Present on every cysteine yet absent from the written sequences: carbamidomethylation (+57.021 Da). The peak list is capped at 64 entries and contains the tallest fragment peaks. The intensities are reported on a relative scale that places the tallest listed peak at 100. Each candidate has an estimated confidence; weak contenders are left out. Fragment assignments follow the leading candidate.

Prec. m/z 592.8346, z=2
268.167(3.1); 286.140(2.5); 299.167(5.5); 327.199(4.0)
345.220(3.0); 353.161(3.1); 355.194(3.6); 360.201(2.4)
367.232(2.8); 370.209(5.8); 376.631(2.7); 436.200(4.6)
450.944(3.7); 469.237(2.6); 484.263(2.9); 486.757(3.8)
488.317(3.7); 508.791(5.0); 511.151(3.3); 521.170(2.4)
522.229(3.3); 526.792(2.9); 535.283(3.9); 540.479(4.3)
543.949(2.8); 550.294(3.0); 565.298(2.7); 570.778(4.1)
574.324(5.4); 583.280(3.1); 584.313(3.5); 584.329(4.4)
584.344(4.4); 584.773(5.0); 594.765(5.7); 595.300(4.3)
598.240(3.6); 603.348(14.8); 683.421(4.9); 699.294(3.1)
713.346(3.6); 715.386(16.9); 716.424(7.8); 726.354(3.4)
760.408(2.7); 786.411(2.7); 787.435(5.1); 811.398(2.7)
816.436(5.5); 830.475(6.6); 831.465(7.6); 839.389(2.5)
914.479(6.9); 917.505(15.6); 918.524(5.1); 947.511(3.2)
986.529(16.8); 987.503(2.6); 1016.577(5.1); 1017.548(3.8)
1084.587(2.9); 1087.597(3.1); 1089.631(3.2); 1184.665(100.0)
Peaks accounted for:
m/z 488.317: y4
m/z 603.348: y5
m/z 716.424: y6
m/z 830.475: y7
m/z 917.505: y8
m/z 1016.577: y9
m/z 508.791: y9++
m/z 1087.597: y10
m/z 268.167: b3
m/z 355.194: b4
m/z 469.237: b5
m/z 565.298: b6-NH3
m/z 584.329: p-NH3++
m/z 1184.665: p
Shortlist:
1) PAVSNLDLTVR (very strong)
Molecular formula: C51H89N15O17 | Calculated monoisotopic mass: 1183.6561 Da | Error: -1.2 ppm | Matched intensity: 45% | Bonds covered: 7 of 10 | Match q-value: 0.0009 | Protein match: ABC transporter ATP-binding protein (CCNA_00881, A0A0H3C816) | Organism: Caulobacter vibrioides | Precursor neutral mass: 1183.655 Da | Order not fixed by the main ion series: L8-R11

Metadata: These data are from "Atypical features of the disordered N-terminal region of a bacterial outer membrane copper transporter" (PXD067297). Sample species: Caulobacter vibrioides NA1000. The sample: strain: NA1000; medium: PYE. The sample was digested using trypsin. The instrument in this experiment was timsTOF Pro.